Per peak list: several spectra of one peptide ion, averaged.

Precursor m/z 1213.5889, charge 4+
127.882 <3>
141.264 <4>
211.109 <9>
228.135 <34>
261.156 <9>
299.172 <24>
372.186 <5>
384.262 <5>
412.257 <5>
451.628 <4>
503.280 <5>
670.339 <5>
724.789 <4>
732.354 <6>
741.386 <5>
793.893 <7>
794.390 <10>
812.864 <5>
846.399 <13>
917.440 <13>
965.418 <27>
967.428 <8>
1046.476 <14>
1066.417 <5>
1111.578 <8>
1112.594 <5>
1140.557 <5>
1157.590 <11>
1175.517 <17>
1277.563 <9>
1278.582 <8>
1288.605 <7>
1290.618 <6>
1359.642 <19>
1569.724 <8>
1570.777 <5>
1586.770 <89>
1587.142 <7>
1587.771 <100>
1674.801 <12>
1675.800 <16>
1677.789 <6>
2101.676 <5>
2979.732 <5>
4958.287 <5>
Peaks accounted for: 228.135 (internal-GGI); 261.156 (y2); 299.172 (internal-VQA); 372.186 (y3-H2O); 412.257 (internal-VQAL); 503.280 (y4); 732.354 (y6); 793.893 (y14^2); 794.390 (y14^2 iso1); 846.399 (y7); 917.440 (y8); 1046.476 (y9); 1175.517 (y10); 1288.605 (y11); 1359.642 (y12); 1586.770 (y14); 1587.771 (y14 iso1)
Top candidate: GGGAGGGDGGILTANEKSTM[+15.9949]QELNSRLASYLDKVQALEEANNDLENK
Chance of being right: 60%
Lower-ranked matches: none found

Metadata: The specimen is from Homo sapiens. The spectra were recorded with HCD fragmentation.